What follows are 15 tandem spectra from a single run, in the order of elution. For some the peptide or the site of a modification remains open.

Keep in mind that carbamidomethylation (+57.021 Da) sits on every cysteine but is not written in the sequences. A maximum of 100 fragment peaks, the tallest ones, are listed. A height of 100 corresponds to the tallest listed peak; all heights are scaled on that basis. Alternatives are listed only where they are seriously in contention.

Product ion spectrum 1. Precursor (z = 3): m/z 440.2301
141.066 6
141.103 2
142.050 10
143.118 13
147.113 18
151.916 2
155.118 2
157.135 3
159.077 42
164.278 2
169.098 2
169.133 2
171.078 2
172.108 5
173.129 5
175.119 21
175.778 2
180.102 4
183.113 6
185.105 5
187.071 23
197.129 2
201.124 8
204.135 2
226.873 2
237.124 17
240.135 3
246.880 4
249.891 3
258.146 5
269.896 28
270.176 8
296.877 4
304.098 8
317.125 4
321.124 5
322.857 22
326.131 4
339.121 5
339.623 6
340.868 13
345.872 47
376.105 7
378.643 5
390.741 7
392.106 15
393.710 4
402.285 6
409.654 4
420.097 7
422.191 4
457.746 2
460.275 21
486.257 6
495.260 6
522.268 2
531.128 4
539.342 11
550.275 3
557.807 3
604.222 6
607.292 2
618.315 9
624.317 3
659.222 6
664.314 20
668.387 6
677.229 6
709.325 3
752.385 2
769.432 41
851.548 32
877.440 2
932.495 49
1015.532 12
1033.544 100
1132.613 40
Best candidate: DAVTYTEHAK[Dimethyl]R
Reliability: 85%
Could also be: something unlisted (confidence 15%)
PTMs: dimethylation on K10 | Formula: C57H91N17O19 | Mass error: +0.6 ppm | Matched intensity: 46% | Bonds covered: 8 of 10 | Source protein: Histone H4 (H4C1, P62805)
Assigned peaks: y8 1033.544 | y7 932.495 | a2 159.077 | y6 769.432 | y9 1132.613 | b2 187.071 | y1 175.119 | y8-H2O 1015.532 | y4 539.342 | internal-VT 201.124 | y4²⁺ 270.176 | y3 402.285 | internal-VT-H2O 183.113 | y5 668.387 | a3 258.146 | internal-VT-CO 173.129 | y9-H2O²⁺ 557.807 | y7-H2O²⁺ 457.746

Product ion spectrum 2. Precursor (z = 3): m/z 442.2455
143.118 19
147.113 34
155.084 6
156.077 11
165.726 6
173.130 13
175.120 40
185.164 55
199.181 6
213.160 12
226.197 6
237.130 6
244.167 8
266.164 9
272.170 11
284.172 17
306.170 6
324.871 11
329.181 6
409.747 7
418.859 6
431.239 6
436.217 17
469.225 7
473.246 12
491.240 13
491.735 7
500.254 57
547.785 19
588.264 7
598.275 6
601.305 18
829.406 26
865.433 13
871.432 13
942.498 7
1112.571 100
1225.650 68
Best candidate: VLLQGK[Methyl]GDSEHK
Reliability: 70%
Could also be: VLLQGKGD[Methyl]SEHK (confidence 10%); VLLQGKGDSE[Methyl]HK (confidence 5%); something unlisted (confidence 15%)
The peaks do not settle the modification site.
Source protein: Myosin-9 (MYH9, P35579)
Assigned peaks for the first candidate: y10 1112.571 | y11 1225.650 | a2 185.164 | y1 147.113 | y10-H2O²⁺ 547.785 | y8²⁺ 436.217 | y2 284.172 | y8 871.432 | y9-H2O²⁺ 491.240 | b2 213.160 | y2-H2O 266.164 | y9-NH3²⁺ 491.735

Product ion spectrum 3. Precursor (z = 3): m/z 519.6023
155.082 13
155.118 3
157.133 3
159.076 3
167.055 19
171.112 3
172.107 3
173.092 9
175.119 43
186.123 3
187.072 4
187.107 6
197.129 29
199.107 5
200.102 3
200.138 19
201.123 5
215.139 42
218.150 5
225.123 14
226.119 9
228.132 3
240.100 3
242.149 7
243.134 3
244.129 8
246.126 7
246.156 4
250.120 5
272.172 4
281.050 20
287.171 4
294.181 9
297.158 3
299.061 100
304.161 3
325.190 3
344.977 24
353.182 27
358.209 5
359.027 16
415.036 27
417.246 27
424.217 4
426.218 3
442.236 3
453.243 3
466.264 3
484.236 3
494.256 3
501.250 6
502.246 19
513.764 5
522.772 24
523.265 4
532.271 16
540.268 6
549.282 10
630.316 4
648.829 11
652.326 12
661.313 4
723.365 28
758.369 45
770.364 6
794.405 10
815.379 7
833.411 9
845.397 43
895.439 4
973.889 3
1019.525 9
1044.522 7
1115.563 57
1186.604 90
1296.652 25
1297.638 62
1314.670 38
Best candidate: ELQAAGK[Methyl]SPEDLER
Reliability: 90%
Could also be: nothing close
PTMs: methylation on K7 | Formula: C65H109N19O25 | Mass error: +0.6 ppm | Matched intensity: 57% | Bonds covered: 12 of 13 | Source protein: Glucose-6-phosphate isomerase (GPI, P06744)
Assigned peaks: y11 1186.604 | y12-NH3 1297.638 | y10 1115.563 | y6 758.369 | y7 845.397 | y1 175.119 | a2 215.139 | y12 1314.670 | y3 417.246 | b3-H2O 353.182 | y12-H2O 1296.652 | y9²⁺ 522.772 | internal-GK[Methyl] 200.138 | y4 532.271 | b2-H2O 225.123 | y12-H2O²⁺ 648.829 | y10-H2O²⁺ 549.282 | internal-LQ 242.149 | y9 1044.522 | y9-H2O²⁺ 513.764 | internal-AGK[Methyl]S 358.209 | internal-GK[Methyl]S 287.171 | y5 661.313 | b4-H2O 424.217 | b4 442.236 | y2 304.161 | y8²⁺ 494.256 | b2 243.134 | internal-QA-CO 172.107 | internal-QA 200.102

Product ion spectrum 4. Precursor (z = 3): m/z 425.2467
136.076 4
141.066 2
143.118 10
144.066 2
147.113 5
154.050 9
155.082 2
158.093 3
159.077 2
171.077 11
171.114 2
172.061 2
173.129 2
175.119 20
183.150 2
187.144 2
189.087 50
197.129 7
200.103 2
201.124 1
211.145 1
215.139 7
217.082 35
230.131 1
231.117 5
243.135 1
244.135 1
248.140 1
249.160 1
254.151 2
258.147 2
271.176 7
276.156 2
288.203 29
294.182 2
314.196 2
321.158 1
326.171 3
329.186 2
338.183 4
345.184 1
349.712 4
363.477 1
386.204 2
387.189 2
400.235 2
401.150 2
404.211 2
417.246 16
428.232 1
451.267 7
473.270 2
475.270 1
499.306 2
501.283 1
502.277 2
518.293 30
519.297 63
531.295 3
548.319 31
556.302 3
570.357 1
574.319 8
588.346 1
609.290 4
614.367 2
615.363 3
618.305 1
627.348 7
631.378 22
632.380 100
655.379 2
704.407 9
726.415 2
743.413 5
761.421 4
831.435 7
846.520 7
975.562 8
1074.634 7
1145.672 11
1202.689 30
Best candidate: AGAVEK[Methyl]GVPLYR
Reliability: 90%
Could also be: nothing close
PTMs: methylation on K6 | Formula: C58H96N16O16 | Mass error: -0.6 ppm | Matched intensity: 24% | Bonds covered: 11 of 11 | Source protein: Alpha-enolase (ENO1, P06733)
Assigned peaks: y4 548.319 | y11 1202.689 | y1 175.119 | y10 1145.672 | y6 704.407 | y8 975.562 | y7 846.520 | y9 1074.634 | y3 451.267 | b7 627.348 | immonium Y 136.076 | y2 338.183 | y1-NH3 158.093 | y4-NH3 531.295 | b8 726.415 | internal-GVP 254.151 | b3 200.103 | y2-NH3 321.158

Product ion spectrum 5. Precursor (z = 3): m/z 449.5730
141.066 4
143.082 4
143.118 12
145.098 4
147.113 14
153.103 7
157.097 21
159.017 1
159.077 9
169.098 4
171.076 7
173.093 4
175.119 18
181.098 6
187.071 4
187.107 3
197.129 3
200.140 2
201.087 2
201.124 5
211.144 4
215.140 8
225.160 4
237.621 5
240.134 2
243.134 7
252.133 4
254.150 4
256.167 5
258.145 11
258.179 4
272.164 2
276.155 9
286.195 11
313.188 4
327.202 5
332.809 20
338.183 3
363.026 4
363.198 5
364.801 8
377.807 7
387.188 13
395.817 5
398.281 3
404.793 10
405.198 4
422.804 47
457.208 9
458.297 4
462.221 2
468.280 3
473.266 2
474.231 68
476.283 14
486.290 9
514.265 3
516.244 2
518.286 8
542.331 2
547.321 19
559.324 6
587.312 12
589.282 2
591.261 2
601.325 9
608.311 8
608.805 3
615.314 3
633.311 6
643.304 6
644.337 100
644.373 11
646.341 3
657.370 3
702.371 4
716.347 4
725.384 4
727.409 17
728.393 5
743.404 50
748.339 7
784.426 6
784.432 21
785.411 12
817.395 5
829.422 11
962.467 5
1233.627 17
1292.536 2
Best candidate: LEK[Methyl]TIDDLEEK
Reliability: 90%
Could also be: nothing close
PTMs: methylation on K3 | Formula: C58H99N13O23 | Mass error: -0.4 ppm | Matched intensity: 17% | Bonds covered: 10 of 10 | Source protein: Tropomyosin alpha-4 chain (TPM4, P67936)
Assigned peaks: y10 1233.627 | y1 147.113 | y3-H2O 387.188 | y2-H2O 258.145 | b7 829.422 | y2 276.155 | b4 486.290 | a2 215.140 | y10-H2O²⁺ 608.311 | y4 518.286 | b2 243.134 | y6 748.339 | y5 633.311 | y8 962.467 | a4 458.297 | y3 405.198 | y10-NH3²⁺ 608.805 | b4-H2O 468.280

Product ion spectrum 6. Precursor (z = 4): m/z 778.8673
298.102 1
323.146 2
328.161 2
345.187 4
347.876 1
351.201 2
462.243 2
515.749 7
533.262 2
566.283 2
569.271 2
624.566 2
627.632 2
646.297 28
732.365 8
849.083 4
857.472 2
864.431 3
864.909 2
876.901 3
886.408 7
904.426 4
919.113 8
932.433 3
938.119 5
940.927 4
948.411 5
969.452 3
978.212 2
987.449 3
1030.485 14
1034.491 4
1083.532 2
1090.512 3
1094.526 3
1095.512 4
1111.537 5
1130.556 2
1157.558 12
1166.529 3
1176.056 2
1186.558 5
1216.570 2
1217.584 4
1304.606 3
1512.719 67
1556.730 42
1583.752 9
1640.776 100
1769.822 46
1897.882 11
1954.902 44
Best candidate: GDEGPIGHQGPIGQEGAP[Oxidation]GRP[Oxidation]GSP[Oxidation]GLP[Oxidation]GMP[Oxidation]GR
Reliability: 35%
Could also be: something unlisted (confidence 65%)
Assigned peaks: y17 1640.776 | y15 1512.719 | y18 1769.822 | y20 1954.902 | parent²⁺ 1556.730 | y6 646.297 | y19 1897.882 | y16 1583.752 | b10 948.411 | y23²⁺ 1111.537 | y12 1186.558 | y3 345.187 | y19-NH3²⁺ 940.927 | y21²⁺ 1034.491 | b19-H2O²⁺ 876.901 | internal-GHQ 323.146 | y3-NH3 328.161

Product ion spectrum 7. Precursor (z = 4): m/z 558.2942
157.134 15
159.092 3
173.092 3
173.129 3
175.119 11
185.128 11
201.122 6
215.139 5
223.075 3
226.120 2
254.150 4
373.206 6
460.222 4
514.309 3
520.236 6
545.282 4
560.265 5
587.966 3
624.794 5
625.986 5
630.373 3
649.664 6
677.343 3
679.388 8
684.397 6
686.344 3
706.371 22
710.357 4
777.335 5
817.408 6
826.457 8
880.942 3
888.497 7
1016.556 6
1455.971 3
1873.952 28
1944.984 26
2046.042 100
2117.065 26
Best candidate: LATALQK[Methyl]LEEAEK[Methyl]AADESER
Reliability: 65%
Could also be: LATALQKLE[Methyl]EAEK[Methyl]AADESER (confidence 15%); something unlisted (confidence 20%)
The peaks do not settle the modification site.
Assigned peaks for the first candidate: y18 2046.042 | y16 1873.952 | y19 2117.065 | y17 1944.984 | y19³⁺ 706.371 | a2 157.134 | y1 175.119 | b2 185.128 | y4 520.236 | y10²⁺ 560.265 | y7 777.335 | y11²⁺ 624.794 | y8²⁺ 460.222 | internal-AT 173.092 | y15²⁺ 880.942

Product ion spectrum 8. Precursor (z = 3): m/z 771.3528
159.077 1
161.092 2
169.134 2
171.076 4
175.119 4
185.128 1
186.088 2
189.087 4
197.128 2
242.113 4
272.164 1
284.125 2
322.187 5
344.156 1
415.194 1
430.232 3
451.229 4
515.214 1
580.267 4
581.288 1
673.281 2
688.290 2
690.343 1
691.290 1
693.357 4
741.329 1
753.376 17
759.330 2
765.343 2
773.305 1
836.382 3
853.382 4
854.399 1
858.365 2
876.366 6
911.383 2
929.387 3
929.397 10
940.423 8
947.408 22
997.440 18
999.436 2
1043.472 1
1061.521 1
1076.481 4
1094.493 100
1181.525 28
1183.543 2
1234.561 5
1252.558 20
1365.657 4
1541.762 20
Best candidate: TSAGSEGTGQALASPGSCLEEFR
Reliability: 99%
Could also be: nothing close
PTMs: only the fixed ones | Formula: C94H150N28O38S | Mass error: -0.9 ppm | Matched intensity: 80% | Bonds covered: 15 of 22 | Source protein: Collagen alpha-3(IV) chain (COL4A3, Q01955)
Assigned peaks: y9 1094.493 | y10 1181.525 | b11 947.408 | y11 1252.558 | y8 997.440 | b11-H2O 929.397 | y7 940.423 | b10 876.366 | y2 322.187 | y11-H2O 1234.561 | y1 175.119 | b3-H2O 242.113 | y4 580.267 | y5 693.357 | y6 853.382 | y12 1365.657 | b2-H2O 171.076 | y9-H2O 1076.481 | y3 451.229 | b2 189.087 | parent-H2O³⁺ 765.343 | a2 161.092 | internal-GQ 186.088 | b10-H2O 858.365 | b8-H2O 673.281 | b6-H2O 515.214 | b8 691.290 | internal-AL 185.128 | b12-NH3 1043.472 | internal-GTGQ 344.156 | internal-SA 159.077

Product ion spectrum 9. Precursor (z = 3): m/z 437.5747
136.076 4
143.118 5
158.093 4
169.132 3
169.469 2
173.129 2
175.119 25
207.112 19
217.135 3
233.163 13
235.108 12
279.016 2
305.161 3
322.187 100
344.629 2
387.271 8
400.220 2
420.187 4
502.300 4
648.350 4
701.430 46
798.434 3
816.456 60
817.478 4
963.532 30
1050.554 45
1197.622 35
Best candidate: IFSFDGK[Methyl]DVLR
Reliability: 85%
Could also be: something unlisted (confidence 15%)
PTMs: methylation on K7 | Formula: C61H95N15O17 | Mass error: -0.6 ppm | Matched intensity: 68% | Bonds covered: 8 of 10 | Source protein: Collagen alpha-1(XVIII) chain (COL18A1, P39060)
Assigned peaks: y7 816.456 | y6 701.430 | y9 1050.554 | y10 1197.622 | y8 963.532 | y1 175.119 | internal-FS-CO 207.112 | a2 233.163 | internal-FS 235.108 | y3 387.271 | y1-NH3 158.093 | y4 502.300 | y7-NH3²⁺ 400.220

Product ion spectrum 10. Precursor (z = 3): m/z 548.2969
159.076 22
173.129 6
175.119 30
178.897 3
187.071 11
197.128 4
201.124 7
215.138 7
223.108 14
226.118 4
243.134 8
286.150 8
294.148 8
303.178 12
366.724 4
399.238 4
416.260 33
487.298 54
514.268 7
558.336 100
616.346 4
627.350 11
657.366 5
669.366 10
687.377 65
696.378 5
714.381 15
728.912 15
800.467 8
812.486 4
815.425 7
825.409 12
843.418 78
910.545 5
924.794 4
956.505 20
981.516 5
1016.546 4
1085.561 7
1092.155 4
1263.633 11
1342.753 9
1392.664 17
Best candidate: DANAK[Methyl]LSELEAALQR
Reliability: 85%
Could also be: something unlisted (confidence 15%)
PTMs: methylation on K5 | Formula: C69H119N21O25 | Mass error: +0.2 ppm | Matched intensity: 86% | Bonds covered: 12 of 14 | Source protein: Keratin, type II cytoskeletal 8 (KRT8, P05787)
Assigned peaks: y5 558.336 | b8 843.418 | y6 687.377 | y4 487.298 | y3 416.260 | y1 175.119 | a2 159.076 | b9 956.505 | y13²⁺ 728.912 | b7 714.381 | y2 303.178 | b8-H2O 825.409 | b2 187.071 | b6 627.350 | y6-H2O 669.366 | y12 1342.753 | y2-NH3 286.150 | internal-EL 243.134 | y7 800.467 | internal-LS 201.124 | b10 1085.561 | a8 815.425 | b5 514.268 | internal-EL-CO 215.138 | internal-LS-CO 173.129 | b7-H2O 696.378 | y9 1016.546 | y3-NH3 399.238

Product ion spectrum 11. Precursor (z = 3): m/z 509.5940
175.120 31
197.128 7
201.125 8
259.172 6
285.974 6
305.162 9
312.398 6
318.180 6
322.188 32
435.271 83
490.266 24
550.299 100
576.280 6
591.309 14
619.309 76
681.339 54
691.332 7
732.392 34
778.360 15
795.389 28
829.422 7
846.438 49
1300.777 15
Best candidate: AK[Methyl]FEELNMDLFR
Reliability: 80%
Could also be: AKFE[Methyl]ELNMDLFR (confidence 10%); something unlisted (confidence 10%)
The peaks do not settle the modification site.
Source protein: Endoplasmic reticulum chaperone BiP (HSPA5, P11021)
Assigned peaks for the first candidate: y4 550.299 | y3 435.271 | b5 619.309 | y5 681.339 | b7 846.438 | b6 732.392 | y2 322.188 | y1 175.120 | y6 795.389 | b4 490.266 | y6-NH3 778.360 | y2-NH3 305.162 | b2-NH3 197.128

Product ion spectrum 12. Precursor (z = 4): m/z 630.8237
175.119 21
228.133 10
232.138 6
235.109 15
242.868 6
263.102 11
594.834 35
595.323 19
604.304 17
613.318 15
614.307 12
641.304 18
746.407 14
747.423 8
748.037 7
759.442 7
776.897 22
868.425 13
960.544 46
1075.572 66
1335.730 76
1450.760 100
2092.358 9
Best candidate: LNEHFLNTTDFLDTIK[Methyl]SNLDR
Reliability: 90%
Could also be: nothing close
PTMs: methylation on K16 | Formula: C111H174N30O37 | Mass error: +0.0 ppm | Matched intensity: 80% | Bonds covered: 11 of 20 | Source protein: Isocitrate dehydrogenase [NADP], mitochondrial (IDH2, P48735)
Assigned peaks: y12 1450.760 | y11 1335.730 | y9 1075.572 | y8 960.544 | y10²⁺ 594.834 | y1 175.119 | b5 641.304 | y5 604.304 | internal-DF-CO 235.109 | y6 746.407 | b7 868.425 | internal-DF 263.102 | b2 228.133

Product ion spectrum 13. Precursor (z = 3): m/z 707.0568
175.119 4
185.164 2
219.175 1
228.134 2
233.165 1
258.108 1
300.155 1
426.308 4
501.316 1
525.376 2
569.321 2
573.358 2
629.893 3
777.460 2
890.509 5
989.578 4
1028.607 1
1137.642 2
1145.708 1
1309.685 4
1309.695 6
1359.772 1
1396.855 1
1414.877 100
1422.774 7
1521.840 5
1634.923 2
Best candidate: LNAGEIVIGDGGFVFALEK[Methyl]R
Reliability: 30%
Could also be: LNAGEIVIGDGGFVFALE[Methyl]KR (confidence 5%); something unlisted (confidence 65%)
The peaks do not settle the modification site.
Assigned peaks for the first candidate: y13 1422.774 | y14 1521.840 | y12 1309.685 | y1 175.119 | b2 228.134 | y10²⁺ 569.321 | y15 1634.923 | y6 777.460 | y10 1137.642

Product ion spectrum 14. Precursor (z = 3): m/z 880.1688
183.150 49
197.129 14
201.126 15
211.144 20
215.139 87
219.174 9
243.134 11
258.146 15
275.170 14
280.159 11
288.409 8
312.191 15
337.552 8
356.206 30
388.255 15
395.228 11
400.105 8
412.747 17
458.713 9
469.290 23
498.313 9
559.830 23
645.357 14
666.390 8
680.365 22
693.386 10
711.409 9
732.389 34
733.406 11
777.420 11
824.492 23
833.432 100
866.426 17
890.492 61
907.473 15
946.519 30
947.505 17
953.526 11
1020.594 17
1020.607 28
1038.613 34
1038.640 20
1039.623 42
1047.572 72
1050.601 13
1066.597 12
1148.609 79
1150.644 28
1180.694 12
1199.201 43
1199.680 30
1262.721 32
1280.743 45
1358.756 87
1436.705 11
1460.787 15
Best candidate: ELPSLE[Methyl]QK[Methyl]LLTPITTLTSEQIQK
Reliability: 75%
Could also be: E[Methyl]LPSLEQK[Methyl]LLTPITTLTSEQIQK (confidence 5%); something unlisted (confidence 20%)
The peaks do not settle the modification site.
Assigned peaks for the first candidate: y7 833.432 | y12 1358.756 | a2 215.139 | y10 1148.609 | y9 1047.572 | internal-LP-CO 183.150 | b11 1280.743 | a9 iso1 1039.623 | a9 1038.613 | y6 732.389 | b11-H2O 1262.721 | y8 946.519 | internal-LP 211.144 | y2-NH3 258.146 | y3 388.255 | a3 312.191 | y2 275.170 | y5 645.357 | b9 1066.597 | b2 243.134 | b8 953.526

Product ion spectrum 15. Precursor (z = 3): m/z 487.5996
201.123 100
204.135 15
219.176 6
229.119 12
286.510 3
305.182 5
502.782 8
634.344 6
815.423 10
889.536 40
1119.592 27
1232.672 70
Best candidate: DLLDDLK[Methyl]SELTGK
Reliability: 75%
Could also be: DLLDD[Methyl]LKSELTGK (confidence 10%); something unlisted (confidence 15%)
The peaks do not settle the modification site.
Source protein: Annexin A5 (ANXA5, P08758)
Assigned peaks for the first candidate: a2 201.123 | y11 1232.672 | y8 889.536 | y10 1119.592 | y2 204.135 | b2 229.119 | y9²⁺ 502.782 | y6 634.344 | y3 305.182

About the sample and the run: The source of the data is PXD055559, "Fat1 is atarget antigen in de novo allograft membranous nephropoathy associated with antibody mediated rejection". Sampled organism(s): Homo sapiens. The sample: material: kidney allograft glomeruli (laser-microdissected, FFPE). The digestion used trypsin. The data come from Q Exactive.